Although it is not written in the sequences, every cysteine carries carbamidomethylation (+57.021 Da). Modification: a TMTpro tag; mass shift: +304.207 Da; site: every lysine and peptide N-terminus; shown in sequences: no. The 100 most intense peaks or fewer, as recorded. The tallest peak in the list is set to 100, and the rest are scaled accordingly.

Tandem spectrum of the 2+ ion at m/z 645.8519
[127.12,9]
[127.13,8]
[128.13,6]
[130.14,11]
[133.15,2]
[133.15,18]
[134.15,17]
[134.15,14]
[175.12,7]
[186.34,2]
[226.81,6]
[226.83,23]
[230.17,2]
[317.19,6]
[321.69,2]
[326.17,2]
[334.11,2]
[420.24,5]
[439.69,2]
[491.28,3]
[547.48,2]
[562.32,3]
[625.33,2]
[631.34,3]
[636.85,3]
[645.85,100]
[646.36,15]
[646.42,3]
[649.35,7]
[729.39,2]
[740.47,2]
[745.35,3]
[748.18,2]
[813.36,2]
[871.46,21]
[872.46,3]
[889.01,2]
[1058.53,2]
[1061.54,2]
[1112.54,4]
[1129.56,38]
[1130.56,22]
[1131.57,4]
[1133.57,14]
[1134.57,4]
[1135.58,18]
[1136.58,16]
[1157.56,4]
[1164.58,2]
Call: DAASPVEAAR (prob. 0.99)
Formula: C48[13C]7H92N14[15N]2O19
Calculated mass: 1289.6900 Da
Mass error: -0.6 ppm
Share of listed intensity explained: 59%
Backbone bonds with an ion: 6 of 9
Stretches of unproven order: P5-E7
Ion assignments: {"645.85": "p(2+)", "871.46": "y9", "133.15": "tag reporter", "134.15": "tag reporter", "646.36": "p(2+) isotope", "134.15": "tag reporter", "130.14": "tag reporter", "127.12": "tag reporter", "127.13": "tag reporter", "175.12": "y1", "649.35": "b4", "317.19": "y3", "128.13": "tag reporter", "420.24": "b1", "872.46": "y9 isotope", "491.28": "b2", "562.32": "b3", "631.34": "b4-H2O", "636.85": "p-H2O(2+)", "133.15": "tag reporter", "729.39": "y7", "326.17": "internal PVE", "625.33": "y6-NH3"}

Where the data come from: Protease used: trypsin. MS/MS acquired on Orbitrap Fusion Lumos.